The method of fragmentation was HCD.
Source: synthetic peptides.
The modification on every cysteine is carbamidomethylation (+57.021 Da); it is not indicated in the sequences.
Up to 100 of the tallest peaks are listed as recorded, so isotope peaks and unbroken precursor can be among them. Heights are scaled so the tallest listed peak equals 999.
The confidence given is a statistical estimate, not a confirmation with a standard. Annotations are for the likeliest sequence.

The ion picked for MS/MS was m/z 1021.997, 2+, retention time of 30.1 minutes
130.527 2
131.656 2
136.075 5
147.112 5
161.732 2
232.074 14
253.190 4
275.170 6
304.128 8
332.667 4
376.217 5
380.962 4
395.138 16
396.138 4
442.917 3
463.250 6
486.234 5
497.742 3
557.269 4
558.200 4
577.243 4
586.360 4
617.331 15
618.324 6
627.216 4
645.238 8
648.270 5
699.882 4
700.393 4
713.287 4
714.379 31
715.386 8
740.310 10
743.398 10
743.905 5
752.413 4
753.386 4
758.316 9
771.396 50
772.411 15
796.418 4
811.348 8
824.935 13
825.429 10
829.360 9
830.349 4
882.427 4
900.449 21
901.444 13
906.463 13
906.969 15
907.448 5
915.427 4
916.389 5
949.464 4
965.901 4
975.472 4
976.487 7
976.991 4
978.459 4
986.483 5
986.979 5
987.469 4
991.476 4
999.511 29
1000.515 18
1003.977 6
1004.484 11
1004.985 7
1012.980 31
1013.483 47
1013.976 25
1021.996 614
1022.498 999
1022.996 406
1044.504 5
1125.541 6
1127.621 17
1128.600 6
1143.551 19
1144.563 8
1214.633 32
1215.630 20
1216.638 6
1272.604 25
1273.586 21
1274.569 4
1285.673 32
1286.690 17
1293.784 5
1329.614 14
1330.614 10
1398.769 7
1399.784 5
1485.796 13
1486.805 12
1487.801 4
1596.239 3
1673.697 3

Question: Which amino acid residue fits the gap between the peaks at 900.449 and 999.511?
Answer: Subtraction gives 99.062, which matches the residue mass of valine (V) (99.068).

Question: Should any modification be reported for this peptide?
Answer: No reportable modification.

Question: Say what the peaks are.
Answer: y1 +K (147.112), y2 +Q (275.170), y3 +T (376.217), y4 +S (463.250), y6 +PG (617.331), y7 +P (714.379), y8 +G (771.396), y9 +E (900.449), y10 +V (999.511), y11 +K (1127.621), y12 +S (1214.633), y13 +A (1285.673), y14 +L (1398.769), y14 2+ (699.882), y15 +S (1485.796), y15 2+ (743.398), y16 2+ +Y (824.935), y17 2+ +Y (906.463), y18 2+ +C (986.483), b2 +AC (232.074), b3 +Y (395.138), b4 +Y (558.200), b5 +S (645.238), b6 +L (758.316), b7 +A (829.360), b8 +S (916.389), b10 +KV (1143.551), b11 +E (1272.604), b12 +G (1329.614), y8-H2O (753.386), y9-H2O (882.427), b5-H2O (627.216), b6-H2O (740.310), b7-H2O (811.348), b10-H2O (1125.541), prec-H2O 2+ (1012.980), prec-NH3 2+ (1013.483), prec 2+ (1021.996), immonium Y (136.075), b3 M+1 (396.138), y7 M+1 (715.386), y15 2+ M+1 (743.905), y17 2+ M+1 (906.969), y18 2+ M+1 (986.979), y10 M+1 (1000.515), prec-NH3 2+ M+1 (1013.976), prec 2+ M+1 (1022.498), prec 2+ M+2 (1022.996), b10 M+1 (1144.563), y12 M+1 (1215.630), y12 M+2 (1216.638), b12 M+1 (1330.614), y14 M+1 (1399.784), y15 M+1 (1486.805), y15 M+2 (1487.801)

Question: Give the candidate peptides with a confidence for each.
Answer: ACYYSLASKVEGPPGSTQK
Posterior probability: 0.99
Could also be: none

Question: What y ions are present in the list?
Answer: y1, y2, y3, y4, y6, y7, y8, y9, y10, y11, y12, y13, y14, y15, y16, y17 and y18.

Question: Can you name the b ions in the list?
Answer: b2, b3, b4, b5, b6, b7, b8, b10, b11 and b12.

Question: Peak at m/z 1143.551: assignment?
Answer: Identity of m/z 1143.551: b10 - the first 10 residues (ACYYSLASKV), charge 1+.